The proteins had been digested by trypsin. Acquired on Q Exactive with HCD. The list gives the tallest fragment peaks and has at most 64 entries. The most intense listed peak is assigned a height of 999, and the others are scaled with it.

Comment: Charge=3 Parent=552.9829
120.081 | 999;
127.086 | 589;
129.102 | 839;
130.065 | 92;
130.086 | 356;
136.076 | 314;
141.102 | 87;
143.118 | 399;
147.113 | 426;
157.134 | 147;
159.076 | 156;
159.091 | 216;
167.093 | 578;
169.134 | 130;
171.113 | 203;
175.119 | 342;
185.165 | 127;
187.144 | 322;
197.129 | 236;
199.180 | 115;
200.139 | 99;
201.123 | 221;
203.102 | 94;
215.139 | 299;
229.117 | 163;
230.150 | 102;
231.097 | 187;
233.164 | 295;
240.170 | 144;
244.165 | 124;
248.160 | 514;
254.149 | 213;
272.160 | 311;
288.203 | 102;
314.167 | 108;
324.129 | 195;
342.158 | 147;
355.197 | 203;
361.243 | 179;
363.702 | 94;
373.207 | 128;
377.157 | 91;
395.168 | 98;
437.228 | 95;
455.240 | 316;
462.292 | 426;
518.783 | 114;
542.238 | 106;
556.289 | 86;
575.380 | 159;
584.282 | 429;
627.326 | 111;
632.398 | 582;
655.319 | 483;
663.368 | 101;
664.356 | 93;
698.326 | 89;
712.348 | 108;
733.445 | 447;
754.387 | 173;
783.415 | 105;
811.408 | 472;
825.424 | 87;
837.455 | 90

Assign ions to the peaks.
y1 at 147.113; y2 at 248.160; y3 at 361.243; y4 at 462.292; y5 at 575.380; y6 at 632.398; y7 at 733.445; b1 at 171.113; b3 at 455.240; b4 at 584.282; b5 at 655.319; b6 at 754.387; b7 at 811.408; y1-H2O at 129.102; y1-NH3 at 130.086; y2-H2O at 230.150; b3-H2O at 437.228; a1 at 143.118; a4 at 556.289; a5 at 627.326; a7 at 783.415; internal-TG at 159.076; internal-LT-CO at 187.144; internal-LT-H2O at 197.129; internal-LT at 215.139; internal-GLT-H2O at 254.149; internal-GLT at 272.160; internal-TGIT at 373.207; F immonium at 120.081

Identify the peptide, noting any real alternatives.
[Carbamidomethyl]-LFHEAVGLTGITLTK
Confidence: 0.85

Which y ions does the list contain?
y1, y2, y3, y4, y5, y6 and y7.

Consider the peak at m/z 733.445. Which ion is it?
m/z 733.445 is assigned as y7, that is, the last 7 residues (TGITLTK), charge 1+.

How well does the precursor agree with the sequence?
With a calculated m/z of 552.9822, the error comes to +1.3 ppm.

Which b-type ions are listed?
b1, b3, b4, b5, b6 and b7.